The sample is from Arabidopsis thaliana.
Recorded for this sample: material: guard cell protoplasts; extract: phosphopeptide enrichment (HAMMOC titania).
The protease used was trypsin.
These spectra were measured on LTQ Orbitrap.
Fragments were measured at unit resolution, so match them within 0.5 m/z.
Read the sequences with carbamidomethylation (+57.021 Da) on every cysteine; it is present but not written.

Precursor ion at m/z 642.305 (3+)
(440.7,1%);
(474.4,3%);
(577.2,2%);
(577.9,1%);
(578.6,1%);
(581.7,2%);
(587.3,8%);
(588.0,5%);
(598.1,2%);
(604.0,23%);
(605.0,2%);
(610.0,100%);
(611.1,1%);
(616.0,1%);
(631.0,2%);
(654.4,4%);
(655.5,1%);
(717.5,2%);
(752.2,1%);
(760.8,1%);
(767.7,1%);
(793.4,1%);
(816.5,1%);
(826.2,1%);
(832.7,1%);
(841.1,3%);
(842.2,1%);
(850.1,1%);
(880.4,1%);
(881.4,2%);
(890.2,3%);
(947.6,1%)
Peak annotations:
474.4: y8^2
587.3: y10^2
890.2: b15^2
654.4: b6-98
841.1: b15-98^2
610.0: precursor-98^3
655.5: b6-98 M+1
Sequence: LGREES[+79.9663]PETESNKIQK (strong)
Modified residues: phosphorylation on S6
Molecular formula: C76H130N23O33P
Theoretical neutral mass: 1923.8939 Da
Explained intensity: 67%
Bonds covered: 3 of 15
Residues whose order the peaks leave open: L1-S6, P7-E8, T9-Q15